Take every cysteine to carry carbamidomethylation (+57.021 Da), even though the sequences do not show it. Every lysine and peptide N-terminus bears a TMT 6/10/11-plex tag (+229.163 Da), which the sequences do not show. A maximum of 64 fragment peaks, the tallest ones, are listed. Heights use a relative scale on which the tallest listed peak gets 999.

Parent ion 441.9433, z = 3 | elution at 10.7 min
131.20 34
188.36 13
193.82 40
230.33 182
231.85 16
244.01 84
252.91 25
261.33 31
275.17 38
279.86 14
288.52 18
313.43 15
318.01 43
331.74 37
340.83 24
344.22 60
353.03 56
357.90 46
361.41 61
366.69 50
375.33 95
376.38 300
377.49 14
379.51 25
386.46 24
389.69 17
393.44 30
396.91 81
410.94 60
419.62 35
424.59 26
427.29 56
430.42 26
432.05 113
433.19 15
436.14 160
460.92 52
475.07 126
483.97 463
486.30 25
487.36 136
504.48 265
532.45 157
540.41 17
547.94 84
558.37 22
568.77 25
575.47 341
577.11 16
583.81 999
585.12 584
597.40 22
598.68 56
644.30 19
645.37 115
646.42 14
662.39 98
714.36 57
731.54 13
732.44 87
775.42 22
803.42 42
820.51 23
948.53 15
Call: RYLSAQK
Estimated confidence: very high
Mods: only the fixed ones; Molecular formula: C54[13C]8H104N14[15N]2O15; Precursor error: +0.3 ppm; Explained intensity: 36%; Backbone bonds with an ion: 5 of 6; Organism: Mus musculus
Labelled peaks: 193.82 is b1++, 252.91 is y2++, 375.33 is b4++, 376.38 is y1+, 377.49 is y1+ iso1, 386.46 is b1+, 410.94 is b5++, 436.14 is parent-H2O+++, 475.07 is b6++, 487.36 is y2-NH3+, 504.48 is y2+, 532.45 is b2-NH3+, 575.47 is y3+, 645.37 is b3-NH3+ or y4-NH3+, 662.39 is y4+ or b3+, 732.44 is b4-NH3+, 775.42 is y5+, 820.51 is b5+

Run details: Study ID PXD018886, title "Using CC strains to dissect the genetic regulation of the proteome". Sample species: Mus musculus. Experimental condition: material: liver; strain: Collaborative Cross inbred strains (mixed); mixed: 10 Collaborative Cross mice of both sexes plus pooled reference channel. Enzyme used for proteolysis: trypsin. Run on Orbitrap Fusion Lumos, fragmented with CID. Fragment m/z values are accurate only to about 0.5.